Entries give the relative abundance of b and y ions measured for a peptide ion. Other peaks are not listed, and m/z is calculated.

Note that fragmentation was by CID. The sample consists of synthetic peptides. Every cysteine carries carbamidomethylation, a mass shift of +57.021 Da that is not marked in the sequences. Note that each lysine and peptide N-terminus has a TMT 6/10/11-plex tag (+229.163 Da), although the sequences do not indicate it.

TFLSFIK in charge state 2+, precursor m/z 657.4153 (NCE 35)
<pre>
331.218:30 b1
376.276:64 y1
478.286:51 b2
489.360:36 y2
591.370:66 b3
636.428:40 y3
678.402:30 b4
723.460:100 y4
825.471:38 b5
836.544:50 y5
938.555:40 b6
983.613:52 y6
</pre>

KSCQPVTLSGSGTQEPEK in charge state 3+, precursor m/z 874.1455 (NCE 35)
<pre>
301.689:1 y3^2
376.276:14 y1
417.749:2 b3^2
480.764:1 y6^2
481.778:20 b4^2
505.318:3 y2
530.305:5 b5^2
579.839:25 b6^2
581.301:2 y9^2
587.428:11 b1
602.371:85 y3
624.817:1 y10^2
630.363:42 b7^2
674.460:2 b2
681.359:1 y11^2
686.905:31 b8^2
730.421:37 b9^2
731.414:26 y4
758.932:13 b10^2
802.448:31 b11^2
829.944:3 y14^2
830.958:13 b12^2
834.491:2 b3
859.472:13 y5
881.482:5 b13^2
945.511:31 b14^2
960.520:10 y6
962.549:19 b4
1010.033:100 b15^2
1017.541:18 y7
1058.559:2 b16^2
1104.573:9 y8
1123.080:4 b17^2
1158.671:10 b6
1161.595:18 y9
1248.627:21 y10
1259.718:5 b7
1361.711:6 y11
1372.802:6 b8
1459.834:4 b9
1462.759:6 y12
1516.856:2 b10
1603.888:1 b11
1658.880:2 y14
1660.909:1 b12
</pre>

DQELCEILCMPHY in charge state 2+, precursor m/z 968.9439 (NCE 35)
<pre>
319.140:15 y2
345.197:9 b1
416.193:58 y3
473.256:6 b2
547.233:6 y4
602.298:21 b3
611.756:1 y9^2
707.264:23 y5
715.382:27 b4
820.348:24 y6
875.413:18 b5
878.407:69 b12^2
933.432:13 y7
1004.456:78 b6
1062.475:5 y8
1117.540:78 b7
1222.505:8 y9
1230.624:72 b8
1335.589:8 y10
1390.654:78 b9
1464.632:3 y11
1521.695:100 b10
1592.691:6 y12
1618.748:1 b11
</pre>

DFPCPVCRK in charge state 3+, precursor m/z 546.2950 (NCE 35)
<pre>
188.642:3 y1^2
266.692:2 y2^2
345.197:45 b1
346.707:7 y3^2
376.276:20 y1
396.242:1 y4^2
444.768:12 y5^2
492.266:43 b2
524.783:22 y6^2
532.377:11 y2
573.310:27 y7^2
589.318:3 b3
631.305:14 b8^2
646.844:100 y8^2
692.407:2 y3
749.349:39 b4
888.529:5 y5
945.470:5 b6
1105.501:1 b7
</pre>

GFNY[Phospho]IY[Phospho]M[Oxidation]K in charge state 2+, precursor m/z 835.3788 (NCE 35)
<pre>
287.192:18 b1
376.276:100 y1
434.260:43 b2
440.216:1 y4^2
523.311:21 y2
548.303:59 b3
561.731:5 y5^2
618.752:14 y6^2
692.287:2 y7^2
766.341:44 y3
791.333:54 b4
879.425:39 y4
904.417:55 b5
1122.454:39 y5
1147.446:68 b6
1236.497:35 y6
1294.482:54 b7
1383.566:13 y7
</pre>